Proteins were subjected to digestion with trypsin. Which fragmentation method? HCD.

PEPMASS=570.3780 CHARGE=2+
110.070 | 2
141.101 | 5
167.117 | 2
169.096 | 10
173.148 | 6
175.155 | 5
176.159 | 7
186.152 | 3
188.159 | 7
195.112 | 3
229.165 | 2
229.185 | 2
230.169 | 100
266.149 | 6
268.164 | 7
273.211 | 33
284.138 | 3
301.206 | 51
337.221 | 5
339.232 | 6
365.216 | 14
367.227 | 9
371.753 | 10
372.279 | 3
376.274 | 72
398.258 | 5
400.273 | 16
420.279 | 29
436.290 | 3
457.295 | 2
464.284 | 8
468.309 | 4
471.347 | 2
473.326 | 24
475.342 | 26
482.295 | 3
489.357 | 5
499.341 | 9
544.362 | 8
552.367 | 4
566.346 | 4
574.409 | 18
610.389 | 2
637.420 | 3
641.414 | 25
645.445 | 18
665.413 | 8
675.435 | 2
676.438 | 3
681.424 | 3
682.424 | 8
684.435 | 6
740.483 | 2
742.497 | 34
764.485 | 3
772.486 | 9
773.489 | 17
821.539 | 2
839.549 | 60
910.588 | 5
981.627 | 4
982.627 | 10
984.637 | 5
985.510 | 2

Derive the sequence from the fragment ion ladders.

Converting the precursor at m/z 570.3780 (2+) to neutral mass gives 1138.741 Da.

The y series goes from the C-terminus, and its starting value is water plus a proton (19.018):
y1 376.274: +357.256 = K(+229.16)
y2 475.342: +99.068 = V
y3 574.409: +99.067 = V
y4 645.445: +71.036 = A
y5 742.497: +97.052 = P
y6 839.549: +97.052 = P
Last y ion to whole peptide (MH+): 300.20 = A with the terminal +229.16

b ladder, read from the N-terminal end, beginning with a proton (1.007):
b1 301.206: +300.199 = A with the terminal +229.16
b2 398.258: +97.052 = P
b4 566.346: +168.088 = a gap (could be A + P, in either order)
b5 665.413: +99.067 = V
b6 764.485: +99.072 = V
What remains between the final b ion and the whole peptide (MH+, less water)? 357.25 = K(+229.16)

Spectrum assigned to (+229.16)-APPAVVK(+229.16) (calc. 1138.748 Da).

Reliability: highly likely, 95%
Peaks accounted for: {"376.274": "y(1)", "475.342": "y(2)", "574.409": "y(3)", "645.445": "y(4)", "742.497": "y(5)", "371.753": "y(5)++", "839.549": "y(6)", "420.279": "y(6)++", "301.206": "b(1)", "398.258": "b(2)", "566.346": "b(4)", "665.413": "b(5)", "764.485": "b(6)", "273.211": "a(1)", "637.420": "a(5)", "141.101": "internal-PA-CO", "167.117": "internal-PP-CO", "169.096": "internal-PA", "195.112": "internal-PP", "266.149": "internal-PPA", "268.164": "internal-PAV", "365.216": "internal-PPAV", "464.284": "internal-PPAVV", "230.169": "intact tag"}